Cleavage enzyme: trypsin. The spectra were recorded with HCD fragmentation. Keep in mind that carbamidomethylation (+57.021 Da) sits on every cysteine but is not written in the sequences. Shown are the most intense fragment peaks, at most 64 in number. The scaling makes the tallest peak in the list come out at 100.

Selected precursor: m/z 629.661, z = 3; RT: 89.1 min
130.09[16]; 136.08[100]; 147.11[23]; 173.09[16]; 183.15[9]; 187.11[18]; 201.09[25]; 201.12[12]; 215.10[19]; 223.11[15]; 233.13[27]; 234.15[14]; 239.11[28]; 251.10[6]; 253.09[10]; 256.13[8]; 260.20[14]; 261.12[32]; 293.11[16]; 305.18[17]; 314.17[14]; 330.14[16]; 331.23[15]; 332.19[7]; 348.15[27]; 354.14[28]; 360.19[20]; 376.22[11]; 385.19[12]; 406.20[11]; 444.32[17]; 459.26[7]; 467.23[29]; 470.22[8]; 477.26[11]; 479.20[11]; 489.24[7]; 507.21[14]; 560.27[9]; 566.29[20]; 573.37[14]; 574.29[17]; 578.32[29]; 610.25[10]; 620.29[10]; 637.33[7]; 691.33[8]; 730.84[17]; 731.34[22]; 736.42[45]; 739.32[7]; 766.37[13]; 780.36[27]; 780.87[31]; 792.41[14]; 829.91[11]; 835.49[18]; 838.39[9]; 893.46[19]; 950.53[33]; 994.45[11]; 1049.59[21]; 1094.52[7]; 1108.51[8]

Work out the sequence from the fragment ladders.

With m/z 629.661 and charge 3+, the precursor has a neutral mass of 1885.961 Da.

Here is the y series, read from the C-terminus and starting from water plus a proton (19.018):
y1 147.11: +128.09 = K
y2 260.20: +113.09 = L/I
y3 331.23: +71.03 = A
y4 444.32: +113.09 = L/I
y5 573.37: +129.05 = E
y6 736.42: +163.05 = Y
y7 835.49: +99.07 = V
y8 950.53: +115.04 = D
y9 1049.59: +99.06 = V
MH+ minus the last y ion: 837.38 = a gap that this step does not resolve

b series from the N-terminal end, starting value H+ (1.007):
b2 201.09: +200.08 = a gap that fits A + E (order open)
b3 348.15: +147.06 = F
b4 479.20: +131.05 = M
b6 739.32: +260.12 = a gap that fits L/I + M(+15.99), or P + Y (order open)
b7 838.39: +99.07 = V

Together the steps give [gap 200.08]FM[gap 260.12]VVDVYELALK, with each open stretch written as its mass. Leu and Ile weigh the same, so both are written L.

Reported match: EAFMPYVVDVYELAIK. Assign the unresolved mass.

The gap of 200.08 is EA, calculated 200.080.
The gap of 260.12 is PY, calculated 260.116.
Its calculated mass is 1885.954 Da, and the precursor gives 1885.961.

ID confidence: confident
Labelled peaks: 130.09 -> y1-NH3 | 136.08 -> imm(Y) | 147.11 -> y1 | 173.09 -> a2 | 201.09 -> b2 | 260.20 -> y2 | 314.17 -> int. VVD | 330.14 -> b3-H2O | 331.23 -> y3 | 348.15 -> b3 | 360.19 -> int. PYV | 406.20 -> int. YEL | 444.32 -> y4 | 459.26 -> int. PYVV | 479.20 -> b4 | 507.21 -> int. DVYE | 573.37 -> y5 | 574.29 -> int. PYVVD | 736.42 -> y6 | 739.32 -> b6 | 835.49 -> y7 | 838.39 -> b7 | 950.53 -> y8 | 1049.59 -> y9